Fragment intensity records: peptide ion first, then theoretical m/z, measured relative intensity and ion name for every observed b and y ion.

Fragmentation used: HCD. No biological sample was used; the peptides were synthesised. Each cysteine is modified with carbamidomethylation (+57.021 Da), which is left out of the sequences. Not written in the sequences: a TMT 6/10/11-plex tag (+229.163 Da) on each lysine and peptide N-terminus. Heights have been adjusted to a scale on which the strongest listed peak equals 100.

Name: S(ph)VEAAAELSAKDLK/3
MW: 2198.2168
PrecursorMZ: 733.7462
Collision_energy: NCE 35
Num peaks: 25
376.276 100 y1
397.169 38 b1
481.326 16 y4²⁺
489.360 100 y2
516.845 24 y5²⁺
560.361 34 y6²⁺
604.387 22 y3
616.903 49 y7²⁺
625.280 18 b3
681.424 16 y8²⁺
696.317 12 b4
716.942 24 y9²⁺
752.461 33 y10²⁺
767.354 17 b5
787.980 34 y11²⁺
798.426 10 b11²⁺
852.501 34 y12²⁺
855.939 26 b12²⁺
902.035 34 y13²⁺
912.481 5 b13²⁺
961.645 6 y4
967.434 7 b7
1032.682 6 y5
1119.714 13 y6
1232.798 6 y7

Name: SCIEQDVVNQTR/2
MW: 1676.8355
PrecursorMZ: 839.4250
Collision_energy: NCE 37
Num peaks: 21
175.119 40 y1
276.167 8 y2
317.202 36 b1
404.225 7 y3
477.233 45 b2
518.268 14 y4
590.317 29 b3
617.337 11 y5
716.405 86 y6
719.360 42 b4
831.432 29 y7
847.418 10 b5
959.490 25 y8
962.445 100 b6
1061.513 31 b7
1088.533 23 y9
1160.582 17 b8
1201.617 14 y10
1274.625 10 b9
1361.648 13 y11
1503.731 15 b11

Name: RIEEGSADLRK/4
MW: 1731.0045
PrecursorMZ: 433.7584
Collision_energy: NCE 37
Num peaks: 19
193.639 2 b1²⁺
266.692 1 y2²⁺
314.703 4 b3²⁺
323.234 100 y3²⁺
376.276 18 y1
379.224 5 b4²⁺
386.271 2 b1
407.735 3 b5²⁺
451.251 10 b6²⁺
459.782 1 y6²⁺
486.769 7 b7²⁺
488.293 4 y7²⁺
544.283 66 b8²⁺
552.814 3 y8²⁺
600.825 1 b9²⁺
617.335 1 y9²⁺
814.462 1 b5
901.494 2 b6
972.531 1 b7

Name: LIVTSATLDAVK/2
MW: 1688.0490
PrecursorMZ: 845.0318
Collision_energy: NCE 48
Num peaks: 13
343.254 100 b1
376.276 29 y1
456.338 55 b2
475.344 9 y2
546.381 18 y3
555.407 21 b3
656.454 9 b4
661.408 4 y4
743.486 6 b5
774.492 2 y5
814.524 4 b6
915.571 3 b7
1143.682 2 b9

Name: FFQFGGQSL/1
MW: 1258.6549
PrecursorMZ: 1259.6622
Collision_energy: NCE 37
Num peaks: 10
132.102 1 y1
219.134 1 y2
377.239 100 b1
524.307 68 b2
652.366 67 b3
799.434 14 b4
856.456 11 b5
913.477 9 b6
1041.536 4 b7
1128.568 1 b8

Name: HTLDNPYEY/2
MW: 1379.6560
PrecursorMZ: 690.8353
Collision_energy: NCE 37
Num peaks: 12
182.081 8 y1
348.698 25 b4²⁺
367.229 21 b1
405.719 46 b5²⁺
454.245 13 b6²⁺
468.277 24 b2
571.240 1 y4
581.361 12 b3
696.388 46 b4
810.431 100 b5
907.484 2 b6
1070.547 1 b7

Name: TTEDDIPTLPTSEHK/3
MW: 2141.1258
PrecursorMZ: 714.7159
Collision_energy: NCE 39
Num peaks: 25
257.171 12 y2²⁺
321.692 2 y3²⁺
331.218 4 b1
365.208 10 y4²⁺
376.276 29 y1
415.732 7 y5²⁺
432.266 3 b2
464.258 22 y6²⁺
513.335 27 y2
520.801 3 y7²⁺
561.308 7 b3
619.851 2 y9²⁺
642.377 7 y3
676.335 12 b4
729.409 14 y4
791.362 100 b5
830.457 11 y5
904.446 49 b6
927.510 41 y6
1001.499 3 b7
1040.594 2 y7
1102.547 10 b8
1141.641 2 y8
1215.631 2 b9
1238.694 3 y9

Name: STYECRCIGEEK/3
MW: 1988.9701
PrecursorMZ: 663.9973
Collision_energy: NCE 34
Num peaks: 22
317.202 11 b1
376.276 25 y1
418.250 8 b2
482.752 3 y6²⁺
505.318 21 y2
513.747 23 b6²⁺
560.803 3 y7²⁺
581.313 15 b3
593.763 7 b7²⁺
640.818 100 y8²⁺
650.305 6 b8²⁺
678.816 3 b9²⁺
691.382 52 y4
705.339 3 y9²⁺
710.356 51 b4
743.337 14 b10²⁺
786.871 5 y10²⁺
804.466 13 y5
807.858 11 b11²⁺
837.395 11 y11²⁺
870.386 5 b5
964.497 12 y6

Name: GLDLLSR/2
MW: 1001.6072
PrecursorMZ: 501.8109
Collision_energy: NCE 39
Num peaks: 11
175.119 76 y1
262.151 9 y2
287.192 10 b1
375.235 5 y3
400.276 8 b2
488.319 66 y4
515.303 100 b3
603.346 4 y5
628.387 42 b4
716.430 2 y6
741.471 13 b5

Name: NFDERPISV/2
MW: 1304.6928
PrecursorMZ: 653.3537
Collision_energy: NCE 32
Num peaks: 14
205.118 7 y2
344.213 8 b1
415.255 8 y4
446.230 28 b5²⁺
491.282 4 b2
551.298 7 b7²⁺
571.356 8 y5
594.814 11 b8²⁺
606.308 100 b3
700.399 85 y6
735.351 8 b4
815.426 2 y7
891.452 3 b5
962.494 4 y8

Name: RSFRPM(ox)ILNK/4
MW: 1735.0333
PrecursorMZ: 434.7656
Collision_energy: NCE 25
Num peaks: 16
193.639 11 b1²⁺
237.155 7 b2²⁺
340.859 7 b6³⁺
376.276 29 y1
378.553 7 b7³⁺
388.740 7 b4²⁺
416.248 32 b8³⁺
454.262 11 b9³⁺
480.791 4 y6²⁺
490.319 100 y2
567.326 4 b7²⁺
603.403 18 y3
623.868 4 b8²⁺
632.376 7 y8²⁺
675.892 7 y9²⁺
716.487 4 y4

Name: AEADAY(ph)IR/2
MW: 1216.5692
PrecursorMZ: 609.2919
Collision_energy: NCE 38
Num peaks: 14
175.119 100 y1
288.203 10 y2
301.207 31 b1
430.250 31 b2
501.287 11 b3
531.233 4 y3
602.270 84 y4
616.314 73 b4
687.351 42 b5
717.297 7 y5
788.334 13 y6
917.376 6 y7
930.381 28 b6
1043.465 11 b7

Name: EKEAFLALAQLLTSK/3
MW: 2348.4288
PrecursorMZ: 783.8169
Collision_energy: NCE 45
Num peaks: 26
358.739 3 b2²⁺
359.213 5 b1
376.276 23 y1
423.260 30 b3²⁺
458.779 52 b4²⁺
463.308 34 y2
532.313 100 b5²⁺
564.355 46 y3
588.855 90 b6²⁺
624.374 91 b7²⁺
677.440 31 y4
680.916 19 b8²⁺
716.434 9 b9²⁺
717.450 1 y11²⁺
780.464 2 b10²⁺
790.524 13 y5
845.513 11 b3
916.550 13 b4
918.582 4 y6
989.619 4 y7
1063.619 19 b5
1102.703 1 y8
1176.703 11 b6
1247.740 11 b7
1360.824 3 b8
1431.861 2 b9

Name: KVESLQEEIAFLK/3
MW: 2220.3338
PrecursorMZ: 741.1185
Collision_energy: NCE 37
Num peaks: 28
294.218 3 b1²⁺
343.752 2 b2²⁺
376.276 31 y1
408.273 13 b3²⁺
451.789 17 b4²⁺
489.360 27 y2
508.331 16 b5²⁺
572.361 38 b6²⁺
587.428 4 b1
636.428 34 y3
636.882 52 b7²⁺
686.497 2 b2
701.403 100 b8²⁺
707.465 51 y4
757.945 24 b9²⁺
793.464 19 b10²⁺
815.539 4 b3
820.549 15 y5
866.998 3 b11²⁺
902.571 5 b4
949.592 8 y6
1015.655 6 b5
1078.635 7 y7
1143.714 4 b6
1206.693 2 y8
1272.756 3 b7
1401.799 5 b8
1406.809 1 y10